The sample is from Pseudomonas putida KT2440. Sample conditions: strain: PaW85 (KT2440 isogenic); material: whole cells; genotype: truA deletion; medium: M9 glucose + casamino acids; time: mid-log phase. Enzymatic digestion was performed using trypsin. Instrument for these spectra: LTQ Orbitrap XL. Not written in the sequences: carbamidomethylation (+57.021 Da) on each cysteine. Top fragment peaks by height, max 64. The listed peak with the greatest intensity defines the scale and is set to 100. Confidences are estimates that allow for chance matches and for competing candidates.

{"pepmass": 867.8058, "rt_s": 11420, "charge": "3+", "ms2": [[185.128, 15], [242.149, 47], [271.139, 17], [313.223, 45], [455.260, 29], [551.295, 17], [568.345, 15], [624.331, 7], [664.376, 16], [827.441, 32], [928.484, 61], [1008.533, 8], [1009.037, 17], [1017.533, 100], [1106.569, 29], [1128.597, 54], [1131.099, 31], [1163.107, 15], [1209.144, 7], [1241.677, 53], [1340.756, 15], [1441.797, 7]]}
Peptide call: IAGVNIPDN(deam)KHTVISLTYIYGVGR - 85%; alternatively none of these - 15%
PTMs: deamidation on N9; Calculated mass: 2600.3962 Da; Mass error: -0.3 ppm; Protein's organism: Pseudomonas putida; Observed mass: 2600.396 Da; Order not fixed by the main ion series: I1-A2, P7-H11, S15-L16, Y20-R24
Matched peaks:
185.13,b2
242.15,b3
271.14,internal GVN
455.26,b5
551.30,y5
568.35,b6
664.38,y6
827.44,y7
928.48,y8
1008.53,y18-H2O++
1009.04,y18-H2O++ 13C
1017.53,y18++
1128.60,y10
1131.10,y20++
1209.14,y22++
1241.68,y11
1340.76,y12
1441.80,y13